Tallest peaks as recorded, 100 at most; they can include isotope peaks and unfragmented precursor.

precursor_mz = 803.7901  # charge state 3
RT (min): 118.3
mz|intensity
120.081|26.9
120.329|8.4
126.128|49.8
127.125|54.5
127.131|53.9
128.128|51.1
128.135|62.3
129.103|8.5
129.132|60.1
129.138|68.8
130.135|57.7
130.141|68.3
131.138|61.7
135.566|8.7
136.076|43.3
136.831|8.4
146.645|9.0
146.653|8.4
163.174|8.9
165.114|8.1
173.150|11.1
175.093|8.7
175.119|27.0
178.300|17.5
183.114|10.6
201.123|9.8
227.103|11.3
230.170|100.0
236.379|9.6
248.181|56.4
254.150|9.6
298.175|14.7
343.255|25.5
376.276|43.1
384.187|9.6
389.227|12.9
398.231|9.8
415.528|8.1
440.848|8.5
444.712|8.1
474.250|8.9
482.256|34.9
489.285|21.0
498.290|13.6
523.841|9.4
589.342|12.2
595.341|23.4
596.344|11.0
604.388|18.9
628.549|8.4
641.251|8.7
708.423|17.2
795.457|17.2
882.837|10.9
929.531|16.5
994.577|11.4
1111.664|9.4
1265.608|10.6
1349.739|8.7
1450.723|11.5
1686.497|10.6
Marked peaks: {"376.276": "y(1) +K[+229.1629]", "604.388": "y(3) +LD", "994.577": "y(6) +INY", "482.256": "b(2) +[+229.1629]-DH", "595.341": "b(3) +L", "298.175": "b(3)++", "708.423": "b(4) +L", "795.457": "b(5) +S", "398.231": "b(5)++", "498.290": "b(7)++ +IS", "389.227": "b(5)-H2O++", "489.285": "b(7)-H2O++", "589.342": "b(9)-H2O++", "136.076": "imm. Y", "230.170": "tag ion", "126.128": "reporter ion", "127.125": "reporter ion", "127.131": "reporter ion", "128.128": "reporter ion", "128.135": "reporter ion", "129.132": "reporter ion", "129.138": "reporter ion", "130.135": "reporter ion", "130.141": "reporter ion", "131.138": "reporter ion", "596.344": "b(3) iso1"}
Peptide: [+229.1629]-DHLLSISLSGYINYLDK[+229.1629]
Certainty: near certain, 99%
Molecular formula: C105[13C]8H179N23[15N]2O32; Share of listed intensity explained: 69%; Backbone bonds with an ion: 8 of 16

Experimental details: Organism of origin: Mus musculus. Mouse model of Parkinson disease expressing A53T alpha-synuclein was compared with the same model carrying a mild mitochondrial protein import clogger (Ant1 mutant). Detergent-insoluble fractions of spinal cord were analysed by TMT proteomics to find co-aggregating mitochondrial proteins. Experimental condition: material: spinal cord, Triton X-100 insoluble fraction; extract: 0.5% Triton X-100 insoluble fraction. Enzyme: trypsin. Source instrument: Orbitrap Fusion Lumos.